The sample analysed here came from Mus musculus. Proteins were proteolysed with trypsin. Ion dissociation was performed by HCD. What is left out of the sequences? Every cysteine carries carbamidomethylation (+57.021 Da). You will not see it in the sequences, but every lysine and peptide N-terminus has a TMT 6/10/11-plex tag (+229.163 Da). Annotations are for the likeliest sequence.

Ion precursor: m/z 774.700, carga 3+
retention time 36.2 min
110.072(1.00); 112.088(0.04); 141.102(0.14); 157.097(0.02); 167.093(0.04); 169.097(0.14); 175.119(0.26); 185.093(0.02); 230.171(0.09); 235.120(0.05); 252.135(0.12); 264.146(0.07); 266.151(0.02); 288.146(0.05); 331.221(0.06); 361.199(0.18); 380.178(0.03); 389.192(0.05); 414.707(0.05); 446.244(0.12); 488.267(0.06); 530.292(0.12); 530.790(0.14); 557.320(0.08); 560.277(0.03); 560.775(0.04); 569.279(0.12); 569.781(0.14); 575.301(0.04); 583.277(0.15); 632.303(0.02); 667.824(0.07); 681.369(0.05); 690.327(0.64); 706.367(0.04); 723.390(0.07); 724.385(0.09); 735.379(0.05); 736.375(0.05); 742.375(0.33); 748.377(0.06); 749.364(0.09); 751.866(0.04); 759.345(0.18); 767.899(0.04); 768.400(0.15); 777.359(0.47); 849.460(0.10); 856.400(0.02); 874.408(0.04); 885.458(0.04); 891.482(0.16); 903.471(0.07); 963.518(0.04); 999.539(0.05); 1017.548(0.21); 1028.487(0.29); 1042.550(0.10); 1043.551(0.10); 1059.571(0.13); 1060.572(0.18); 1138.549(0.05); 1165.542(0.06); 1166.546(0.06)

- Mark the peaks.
  y(1) +R at 175.119, y(2) +R at 331.221, y(4) +PE at 557.320, b(3) +GSN at 488.267, b(4) +S at 575.301, b(5) +D at 690.327, b(6) +S at 777.359, b(7) +P at 874.408, b(9) +PG at 1028.487, b(10) +H at 1165.542, b(10)²⁺ at 583.277, y(6)-H3PO4 at 723.390, y(8)-H3PO4 at 891.482, y(8)-H3PO4²⁺ at 446.244, y(10)-H3PO4 at 1059.571, y(10)-H3PO4²⁺ at 530.292, y(14)-H3PO4²⁺ at 724.385, y(15)-H3PO4²⁺ at 767.899, b(6)-H2O at 759.345, b(7)-H2O at 856.400, a(6) at 749.364, internal-PA-CO at 141.102, internal-SP-CO at 157.097, internal-PA at 169.097, internal-SP at 185.093, internal-HP at 235.120, internal-PPG at 252.135, internal-PAP at 266.151, internal-PPGH at 389.192, H immonium at 110.072, R-NH3 immonium at 112.088, whole tag at 230.171, y(10)-H3PO4²⁺ iso1 at 530.790, b(10) iso1 at 1166.546

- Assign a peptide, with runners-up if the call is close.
  * GSNSDSPPGHPAPAPS[Phospho]PERR (0.99)

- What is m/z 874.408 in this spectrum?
  It is b(7) at m/z 874.408: the first 7 residues (GSNSDSP), charge 1+.

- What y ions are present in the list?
  y1, y2 and y4.

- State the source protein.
  Ankyrin repeat domain-containing protein 63 (Ankrd63, A2ARS0), residues 188 to 207.